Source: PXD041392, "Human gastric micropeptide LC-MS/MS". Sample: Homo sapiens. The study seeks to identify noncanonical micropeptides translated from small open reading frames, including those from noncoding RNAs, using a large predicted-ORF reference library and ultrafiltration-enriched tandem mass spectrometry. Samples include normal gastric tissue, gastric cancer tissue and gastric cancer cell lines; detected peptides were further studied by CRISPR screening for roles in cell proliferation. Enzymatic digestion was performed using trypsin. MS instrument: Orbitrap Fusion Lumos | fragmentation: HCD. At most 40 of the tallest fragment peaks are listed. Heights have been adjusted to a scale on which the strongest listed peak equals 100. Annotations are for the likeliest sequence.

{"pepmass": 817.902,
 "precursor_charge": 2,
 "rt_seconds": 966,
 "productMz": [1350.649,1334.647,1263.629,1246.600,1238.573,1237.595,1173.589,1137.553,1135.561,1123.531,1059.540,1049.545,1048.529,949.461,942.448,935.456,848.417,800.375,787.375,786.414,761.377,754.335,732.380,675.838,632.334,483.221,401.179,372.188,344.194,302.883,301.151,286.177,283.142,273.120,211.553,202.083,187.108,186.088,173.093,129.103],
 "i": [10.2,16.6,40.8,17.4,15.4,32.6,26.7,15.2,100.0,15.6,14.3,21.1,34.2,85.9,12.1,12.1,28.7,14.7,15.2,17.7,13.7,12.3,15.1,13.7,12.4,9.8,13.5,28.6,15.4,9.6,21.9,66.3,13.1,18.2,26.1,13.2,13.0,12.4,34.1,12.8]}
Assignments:
1135.56 → y10
949.46 → y8
1263.63 → y11
1048.53 → y9
848.42 → y7
372.19 → b4
301.15 → b3
273.12 → SNA internal
1246.60 → y11-NH3
1334.65 → y12
344.19 → a4
761.38 → y6
401.18 → SNAQ internal
202.08 → SN internal
283.14 → b3-H2O
187.11 → b2
186.09 → NA internal
632.33 → y5
483.22 → b5-NH3
Top candidate: VSNAQSVTSERETNI
Confidence: confident
Also possible: none
Molecular formula: C65H111N21O28 | Backbone bonds with an ion: 9 of 14 | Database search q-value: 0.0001